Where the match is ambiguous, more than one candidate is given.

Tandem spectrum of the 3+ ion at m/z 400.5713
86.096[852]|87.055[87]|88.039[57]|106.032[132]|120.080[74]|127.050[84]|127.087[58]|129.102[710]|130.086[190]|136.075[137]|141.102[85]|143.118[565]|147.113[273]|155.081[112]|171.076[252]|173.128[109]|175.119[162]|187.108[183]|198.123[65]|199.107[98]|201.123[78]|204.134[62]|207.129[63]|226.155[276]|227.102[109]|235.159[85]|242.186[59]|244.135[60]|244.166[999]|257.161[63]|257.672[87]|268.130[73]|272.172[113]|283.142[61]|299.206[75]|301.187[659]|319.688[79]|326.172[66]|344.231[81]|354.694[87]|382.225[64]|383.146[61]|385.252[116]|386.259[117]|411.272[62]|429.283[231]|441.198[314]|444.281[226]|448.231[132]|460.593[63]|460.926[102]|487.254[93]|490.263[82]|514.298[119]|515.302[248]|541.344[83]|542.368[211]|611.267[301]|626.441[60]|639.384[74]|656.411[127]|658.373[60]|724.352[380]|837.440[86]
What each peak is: y1 +K 147.113; y2 +P 244.166; y4 +SL 444.281; y6 +DV 658.373; y10²⁺ 515.302; b2 +[Carbamidomethyl]-LK 299.206; y1-H2O 129.102; y1-NH3 130.086; y2-H2O 226.155; b2-H2O²⁺ 141.102; a1 143.118; imm. L/I 86.096; imm. D 88.039
Sequences that fit:
1. [Carbamidomethyl]-LKSGVDVSLPK [favoured, 80%]
Precursor neutral mass: 1198.692 Da

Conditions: The sample originates from Mus musculus. Sample conditions: material: keratinocytes; genotype: Cre-inducible TurboID-MAP3K1 transgenic. The peptides result from digestion with trypsin. Note that the data were acquired on Orbitrap Eclipse with HCD fragmentation.